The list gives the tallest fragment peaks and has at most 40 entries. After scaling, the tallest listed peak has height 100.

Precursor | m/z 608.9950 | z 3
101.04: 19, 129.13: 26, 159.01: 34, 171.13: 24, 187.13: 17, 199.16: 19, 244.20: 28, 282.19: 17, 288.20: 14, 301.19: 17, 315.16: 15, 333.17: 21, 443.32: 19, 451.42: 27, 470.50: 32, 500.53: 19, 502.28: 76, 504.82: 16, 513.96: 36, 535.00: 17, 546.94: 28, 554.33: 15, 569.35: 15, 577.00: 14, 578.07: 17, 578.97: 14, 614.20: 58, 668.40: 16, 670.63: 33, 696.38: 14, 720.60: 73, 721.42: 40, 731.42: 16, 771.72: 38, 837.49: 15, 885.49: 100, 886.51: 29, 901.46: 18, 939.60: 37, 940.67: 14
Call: DAPTTLAESPSSPKKAPK
Conf.: very high, 99%
Alternative assignments: none
Mods: none; Chemical formula: C79H133N21O28; Calculated mass: 1823.9629 Da; Mass error: +0.2 ppm; Intensity explained: 38%; Backbone bonds with an ion: 10 of 17; Source protein: Nascent polypeptide-associated complex subunit alpha, muscle-specific form (Naca, P70670); Protein positions: 1481-1498; Taxon: Mus musculus; Precursor neutral mass: 1823.963 Da; Order not fixed by the main ion series: D1-A2, A7-E8, P10-S12, P13-K14, P17-K18
Fragment assignments: 614.20: y12 2+ | 771.72: y15 2+ | 939.60: y9 | 513.96: y10 2+ | 159.01: a2 | 670.63: y13 2+ | 470.50: y9 2+ | 244.20: y2 | 129.13: y1-H2O | 443.32: y4 | 187.13: b2 | 668.40: y6 | 569.35: y11-H2O 2+ | 315.16: y3 | 940.67: y9 iso1

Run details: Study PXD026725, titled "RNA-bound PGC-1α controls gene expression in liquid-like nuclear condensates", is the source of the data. The sample material stems from Mus musculus. C2C12 myotube nuclear extracts incubated with His-tagged PGC-1α CTD (or no bait), RNase A or RNasin pretreatment; His pull-down, TCA precipitation, trypsin digest, C18 cleanup; nanoLC-MS/MS DDA on Orbitrap Fusion Lumos; Progenesis export. Protein cleavage by trypsin. MS2 resolution: low (0.5 m/z tolerance).